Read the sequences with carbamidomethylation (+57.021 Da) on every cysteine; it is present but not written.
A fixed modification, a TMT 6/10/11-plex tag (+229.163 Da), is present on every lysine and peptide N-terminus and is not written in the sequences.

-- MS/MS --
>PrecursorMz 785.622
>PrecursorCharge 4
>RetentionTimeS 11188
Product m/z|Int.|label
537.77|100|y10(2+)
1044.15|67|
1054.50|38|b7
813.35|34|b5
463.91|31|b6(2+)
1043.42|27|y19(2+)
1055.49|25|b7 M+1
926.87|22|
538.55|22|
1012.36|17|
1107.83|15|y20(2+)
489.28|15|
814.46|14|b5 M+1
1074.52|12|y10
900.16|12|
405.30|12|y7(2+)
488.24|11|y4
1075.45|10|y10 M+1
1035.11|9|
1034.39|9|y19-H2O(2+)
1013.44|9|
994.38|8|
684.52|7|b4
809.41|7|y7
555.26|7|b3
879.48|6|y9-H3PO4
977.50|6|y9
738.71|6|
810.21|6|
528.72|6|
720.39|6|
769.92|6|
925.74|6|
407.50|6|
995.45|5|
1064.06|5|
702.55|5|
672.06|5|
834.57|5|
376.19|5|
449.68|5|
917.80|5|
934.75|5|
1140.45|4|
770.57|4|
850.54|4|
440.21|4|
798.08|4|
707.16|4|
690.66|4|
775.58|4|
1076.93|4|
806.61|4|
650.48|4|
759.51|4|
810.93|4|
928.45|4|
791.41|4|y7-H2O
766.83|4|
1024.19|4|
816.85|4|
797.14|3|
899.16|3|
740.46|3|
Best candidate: DPLEEIQPLNDLDESQPPAPGS(+79.97)PESR (high, 85%)
Modifications: phosphorylation on S22 | Formula: C128[13C]4H209N33[15N]O52P | Monoisotopic mass: 3138.4597 Da | Explained intensity: 52% | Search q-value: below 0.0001 | Source protein: Microtubule-associated serine/threonine-protein kinase 3 (Mast3, Q3U214) | Position in protein: 349-374

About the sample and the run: The biological source of the sample is Mus musculus. Sample conditions: material: striatum; treatment: L-DOPA; extract: phosphopeptide enrichment (Fe-NTA). Digestion protease: trypsin. Acquisition details: instrument Orbitrap Fusion, fragmentation CID. Fragment m/z values are accurate only to about 0.5.